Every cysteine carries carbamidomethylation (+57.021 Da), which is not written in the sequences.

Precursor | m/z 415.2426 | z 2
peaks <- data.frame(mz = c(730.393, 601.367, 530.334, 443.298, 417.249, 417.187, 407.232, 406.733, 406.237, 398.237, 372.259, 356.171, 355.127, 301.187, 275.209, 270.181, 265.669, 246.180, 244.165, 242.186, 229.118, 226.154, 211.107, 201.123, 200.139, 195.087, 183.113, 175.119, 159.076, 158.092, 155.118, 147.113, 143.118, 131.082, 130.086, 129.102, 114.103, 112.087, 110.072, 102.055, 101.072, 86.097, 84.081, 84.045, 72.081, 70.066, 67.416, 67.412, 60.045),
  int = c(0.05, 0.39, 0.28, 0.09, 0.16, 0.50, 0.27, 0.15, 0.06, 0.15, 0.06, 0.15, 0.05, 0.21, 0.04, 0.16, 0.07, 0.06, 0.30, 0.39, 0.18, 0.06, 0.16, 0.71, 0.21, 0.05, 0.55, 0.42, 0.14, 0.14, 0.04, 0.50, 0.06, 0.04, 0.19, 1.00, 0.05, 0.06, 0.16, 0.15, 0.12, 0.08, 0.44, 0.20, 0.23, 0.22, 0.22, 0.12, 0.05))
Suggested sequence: EVASAKPK [0.99]
Elemental formula: C36H64N10O12
Calculated mass: 828.4705 Da
Precursor mass error: +0.2 ppm
Matched intensity: 56%
Bonds covered: 6 of 7
From protein: Deoxynucleoside triphosphate triphosphohydrolase SAMHD1 (SAMHD1, Q9Y3Z3)
Location: 479-486
Taxon: Homo sapiens
Observed mass: 828.471 Da
Annotated peaks: 60.05 imm(S) | 70.07 imm(P) | 72.08 imm(V) | 84.05 imm(E-H2O) | 84.08 imm(K-NH3) | 102.06 a_1 | 129.10 y_1-H2O | 130.09 y_1-NH3 | 147.11 y_1 | 201.12 a_2 | 211.11 b_2-H2O | 226.15 y_2-H2O | 229.12 b_2 | 244.17 y_2 | 265.67 y_5++ | 301.19 y_6++ | 372.26 y_3 | 406.24 p-H2O++ | 406.73 p-NH3++ | 443.30 y_4 | 530.33 y_5 | 601.37 y_6

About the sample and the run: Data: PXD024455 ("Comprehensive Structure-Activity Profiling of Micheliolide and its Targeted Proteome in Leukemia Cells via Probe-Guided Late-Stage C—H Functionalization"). The sample was sourced from Homo sapiens. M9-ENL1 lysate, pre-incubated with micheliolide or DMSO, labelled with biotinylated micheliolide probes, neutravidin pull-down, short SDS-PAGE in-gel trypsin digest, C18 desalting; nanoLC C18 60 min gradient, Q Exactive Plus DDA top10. The sample: strain: M9-ENL1; material: cell lysate; extract: neutravidin pull-down with biotinylated micheliolide probe. Digestion of the proteins employed trypsin. Fragmentation: HCD; instrument: Q Exactive Plus.